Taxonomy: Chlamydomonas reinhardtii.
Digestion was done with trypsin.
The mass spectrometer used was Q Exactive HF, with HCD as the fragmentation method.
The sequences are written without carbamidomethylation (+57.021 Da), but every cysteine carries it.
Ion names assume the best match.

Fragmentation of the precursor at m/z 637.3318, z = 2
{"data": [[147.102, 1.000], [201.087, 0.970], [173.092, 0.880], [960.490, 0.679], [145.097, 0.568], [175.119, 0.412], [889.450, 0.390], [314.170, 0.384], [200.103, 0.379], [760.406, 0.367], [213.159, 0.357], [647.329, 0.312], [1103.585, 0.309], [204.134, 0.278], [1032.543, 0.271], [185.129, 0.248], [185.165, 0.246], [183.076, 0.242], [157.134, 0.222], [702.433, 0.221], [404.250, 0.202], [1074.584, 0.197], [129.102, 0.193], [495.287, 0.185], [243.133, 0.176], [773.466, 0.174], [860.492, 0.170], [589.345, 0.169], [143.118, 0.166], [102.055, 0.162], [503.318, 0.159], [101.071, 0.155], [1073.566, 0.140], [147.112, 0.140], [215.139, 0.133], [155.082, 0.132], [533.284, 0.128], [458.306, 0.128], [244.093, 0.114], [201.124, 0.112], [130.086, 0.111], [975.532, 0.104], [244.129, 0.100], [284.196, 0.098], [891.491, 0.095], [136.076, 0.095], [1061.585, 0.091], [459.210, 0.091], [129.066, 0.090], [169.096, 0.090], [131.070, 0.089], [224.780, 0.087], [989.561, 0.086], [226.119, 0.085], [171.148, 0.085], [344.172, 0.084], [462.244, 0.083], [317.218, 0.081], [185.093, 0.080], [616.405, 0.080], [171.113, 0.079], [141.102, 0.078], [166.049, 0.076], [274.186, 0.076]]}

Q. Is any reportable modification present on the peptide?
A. Modifications to report: none.

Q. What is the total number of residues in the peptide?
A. The peptide has 11 residues.

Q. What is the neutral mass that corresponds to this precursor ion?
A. 1272.649 Da. Working: subtract the proton mass 1.00728 from the m/z, then multiply by 2.

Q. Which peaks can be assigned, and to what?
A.
| m/z | ion |
|---|---|
| 102.055 | imm(E) |
| 173.092 | a2 |
| 175.119 | y1 |
| 183.076 | b2-H2O |
| 201.087 | b2 |
| 314.170 | b3 |
| 344.172 | y2-NH3 |
| 462.244 | y3 |
| 533.284 | y4 |
| 647.329 | y5 |
| 760.406 | y6 |
| 889.450 | y7 |
| 960.490 | y8 |
| 1073.566 | y9 |

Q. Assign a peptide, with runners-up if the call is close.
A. AEIAELNATWR (confidence 99%)

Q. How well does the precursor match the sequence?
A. Expected m/z 637.3304; deviation +2.2 ppm.

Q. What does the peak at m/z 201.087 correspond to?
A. Ion b2 is the peak at m/z 201.087: the first 2 residues (AE), charge 1+.